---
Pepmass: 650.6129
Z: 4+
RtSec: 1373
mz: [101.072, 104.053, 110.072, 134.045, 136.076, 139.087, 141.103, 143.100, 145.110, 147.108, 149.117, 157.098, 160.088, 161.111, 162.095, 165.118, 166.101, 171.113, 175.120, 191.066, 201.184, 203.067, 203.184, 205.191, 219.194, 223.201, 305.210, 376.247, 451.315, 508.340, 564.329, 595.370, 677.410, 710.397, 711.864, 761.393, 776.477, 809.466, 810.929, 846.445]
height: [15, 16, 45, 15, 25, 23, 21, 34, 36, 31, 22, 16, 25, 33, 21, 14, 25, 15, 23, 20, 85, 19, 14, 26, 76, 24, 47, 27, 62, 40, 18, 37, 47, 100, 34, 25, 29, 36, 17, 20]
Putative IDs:
  [iTRAQ8plex]-AVEREPYTGDVVAVVN[Deamidated]SGK[iTRAQ8plex] (confidence 99%)
Formula: C100[13C]14H187N29[15N]2O37 | Theoretical neutral mass: 2598.4115 Da | Bonds covered: 10 of 18 | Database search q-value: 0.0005
Peak labels: [(136.076, "immonium Y"), (305.210, "whole tag"), (376.247, "b1+"), (451.315, "y1+"), (508.340, "y2+"), (595.370, "y3+"), (710.397, "y4+"), (711.864, "b10++"), (761.393, "b11++"), (809.466, "y5+"), (810.929, "b12++"), (846.445, "b13++")]

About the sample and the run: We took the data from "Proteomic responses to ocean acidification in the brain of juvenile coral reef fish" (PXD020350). The sample analysed here came from Acanthochromis polyacanthus. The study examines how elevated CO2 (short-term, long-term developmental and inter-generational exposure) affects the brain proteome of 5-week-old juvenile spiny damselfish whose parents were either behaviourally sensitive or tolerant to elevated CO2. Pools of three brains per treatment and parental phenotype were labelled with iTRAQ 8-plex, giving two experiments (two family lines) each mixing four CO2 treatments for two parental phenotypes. Digestion enzyme: trypsin. MS/MS acquired on Q Exactive HF.